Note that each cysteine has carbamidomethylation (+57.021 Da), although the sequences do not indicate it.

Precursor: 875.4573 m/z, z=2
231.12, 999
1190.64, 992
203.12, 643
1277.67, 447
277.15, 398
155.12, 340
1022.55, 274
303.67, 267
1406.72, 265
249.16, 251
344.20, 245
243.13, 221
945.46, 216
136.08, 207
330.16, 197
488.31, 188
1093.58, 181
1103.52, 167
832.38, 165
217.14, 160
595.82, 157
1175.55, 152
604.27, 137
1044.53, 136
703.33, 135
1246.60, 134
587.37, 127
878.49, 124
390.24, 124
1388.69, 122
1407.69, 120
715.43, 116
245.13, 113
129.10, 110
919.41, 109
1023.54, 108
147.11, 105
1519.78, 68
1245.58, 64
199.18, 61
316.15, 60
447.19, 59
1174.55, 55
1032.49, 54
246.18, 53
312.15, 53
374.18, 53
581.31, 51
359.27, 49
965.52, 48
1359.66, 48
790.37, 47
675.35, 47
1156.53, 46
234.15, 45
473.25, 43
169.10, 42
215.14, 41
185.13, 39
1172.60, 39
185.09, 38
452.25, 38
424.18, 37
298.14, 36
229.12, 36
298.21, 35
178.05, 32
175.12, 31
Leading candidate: VMIESPAGSYQVEIVK [firm]
Intensity explained: 65%
Organism: Streptococcus mutans
Annotation:
129.10 y1-H2O
136.08 Y immonium
147.11 y1
169.10 int(PA)
185.09 int(SP)
203.12 a2
215.14 int(IE-CO)
217.14 int(MI-CO)
229.12 int(VE)
231.12 b2
243.13 int(IE)
245.13 int(MI)
246.18 y2
312.15 int(IES-H2O)
330.16 int(IES)
344.20 b3
359.27 y3
374.18 int(MIE)
473.25 b4
488.31 y4
587.37 y5
595.82 y11++
604.27 int(PAGSYQ)
715.43 y6
878.49 y7
965.52 y8
1022.55 y9
1093.58 y10
1190.64 y11
1245.58 b12-NH3
1277.67 y12
1388.69 y13-H2O
1406.72 y13
1519.78 y14

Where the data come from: Taxonomy: Streptococcus mutans serotype C. The proteins had been digested by trypsin. Instrument | Q Exactive HF.